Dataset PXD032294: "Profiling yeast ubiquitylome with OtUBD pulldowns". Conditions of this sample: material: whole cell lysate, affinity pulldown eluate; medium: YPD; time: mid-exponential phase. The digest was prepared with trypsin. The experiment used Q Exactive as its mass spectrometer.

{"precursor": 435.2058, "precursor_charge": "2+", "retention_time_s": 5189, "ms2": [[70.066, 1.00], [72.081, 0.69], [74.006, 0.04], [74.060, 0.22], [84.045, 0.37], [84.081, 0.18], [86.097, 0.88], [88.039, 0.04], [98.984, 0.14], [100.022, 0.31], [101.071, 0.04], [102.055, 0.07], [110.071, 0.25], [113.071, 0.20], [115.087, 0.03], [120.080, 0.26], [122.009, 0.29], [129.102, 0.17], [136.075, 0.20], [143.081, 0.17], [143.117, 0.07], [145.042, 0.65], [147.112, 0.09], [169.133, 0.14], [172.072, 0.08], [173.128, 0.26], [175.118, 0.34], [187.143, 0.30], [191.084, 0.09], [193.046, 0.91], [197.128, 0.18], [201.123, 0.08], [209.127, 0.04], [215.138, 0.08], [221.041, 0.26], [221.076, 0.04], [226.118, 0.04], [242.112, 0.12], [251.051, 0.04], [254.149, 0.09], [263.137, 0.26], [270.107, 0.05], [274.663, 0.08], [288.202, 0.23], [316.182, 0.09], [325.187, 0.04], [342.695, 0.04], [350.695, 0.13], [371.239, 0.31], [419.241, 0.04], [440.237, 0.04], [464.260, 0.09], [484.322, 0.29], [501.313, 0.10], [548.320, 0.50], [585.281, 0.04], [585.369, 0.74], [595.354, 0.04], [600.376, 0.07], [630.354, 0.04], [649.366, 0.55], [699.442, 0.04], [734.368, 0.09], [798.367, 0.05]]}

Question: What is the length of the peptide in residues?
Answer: Residue count: 7.

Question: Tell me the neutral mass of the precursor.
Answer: Using (m/z − 1.00728) × 2, the mass is 868.397 Da.

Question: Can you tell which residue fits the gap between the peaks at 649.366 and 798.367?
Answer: The distance between the peaks is 149.001, which fits the residue mass of cysteine (C) with methylthio (MMTS) blocking, 148.997.

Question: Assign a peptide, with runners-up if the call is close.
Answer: AC(mmts)TIM(ox)LR (99%)

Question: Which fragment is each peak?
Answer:
- Imm-T, 74.060
- Imm-L/I, 86.097
- y1, 175.118
- a2, 193.046
- b2, 221.041
- y4++, 274.663
- y2, 288.202
- y5-H2O++, 316.182
- y5++, 325.187
- y3-CH4SO, 371.239
- y4-CH4SO, 484.322
- y4, 548.320
- y5-CH4SO, 585.369
- y5, 649.366
- y6-CH4SO, 734.368
- y6, 798.367

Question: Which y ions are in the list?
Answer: y1, y2, y4, y5 and y6.

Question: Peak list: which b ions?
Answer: b2.